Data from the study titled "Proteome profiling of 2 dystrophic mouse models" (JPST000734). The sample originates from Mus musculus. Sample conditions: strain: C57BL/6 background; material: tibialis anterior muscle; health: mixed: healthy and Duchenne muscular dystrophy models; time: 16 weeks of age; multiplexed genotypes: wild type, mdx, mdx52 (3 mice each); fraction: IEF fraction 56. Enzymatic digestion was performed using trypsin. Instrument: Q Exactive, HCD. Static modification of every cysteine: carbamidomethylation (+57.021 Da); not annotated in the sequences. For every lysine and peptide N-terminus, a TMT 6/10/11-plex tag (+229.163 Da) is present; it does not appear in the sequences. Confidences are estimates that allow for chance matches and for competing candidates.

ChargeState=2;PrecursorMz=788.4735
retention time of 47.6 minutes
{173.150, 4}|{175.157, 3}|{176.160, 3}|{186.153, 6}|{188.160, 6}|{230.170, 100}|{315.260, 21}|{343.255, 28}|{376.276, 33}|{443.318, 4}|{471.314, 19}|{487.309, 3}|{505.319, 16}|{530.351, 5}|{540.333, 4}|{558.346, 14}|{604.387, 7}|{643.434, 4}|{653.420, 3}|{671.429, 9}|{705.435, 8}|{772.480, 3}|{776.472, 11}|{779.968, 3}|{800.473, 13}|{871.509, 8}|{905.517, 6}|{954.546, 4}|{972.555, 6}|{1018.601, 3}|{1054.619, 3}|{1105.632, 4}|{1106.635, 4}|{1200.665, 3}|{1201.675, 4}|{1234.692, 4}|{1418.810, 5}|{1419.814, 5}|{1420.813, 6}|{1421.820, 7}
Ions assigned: {"376.276": "y1 +K", "505.319": "y2 +E", "604.387": "y3 +V", "705.435": "y4 +T", "776.472": "y5 +A", "905.517": "y6 +E", "1018.601": "y7 +L", "1105.632": "y8 +S", "343.255": "b1 +I", "471.314": "b2 +Q", "558.346": "b3 +S", "671.429": "b4 +L", "800.473": "b5 +E", "871.509": "b6 +A", "972.555": "b7 +T", "1200.665": "b9 +VE", "487.309": "y2-H2O", "540.333": "b3-H2O", "653.420": "b4-H2O", "954.546": "b7-H2O", "315.260": "a1", "443.318": "a2", "530.351": "a3", "643.434": "a4", "772.480": "a5", "230.170": "intact tag", "1106.635": "y8 iso1", "1201.675": "b9 iso1"}
Best match: IQSLEATVEK - high, 99%
Chemical formula: C64[13C]8H124N14[15N]2O22 | Theoretical neutral mass: 1574.9285 Da | Precursor error: +2.5 ppm | Intensity explained: 86% | Backbone bonds with an ion: 9 of 9 | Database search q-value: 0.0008 | Protein: TBC1 domain family member 1 (Tbc1d1, Q60949) | Species: Mus musculus | Order taken from the database: none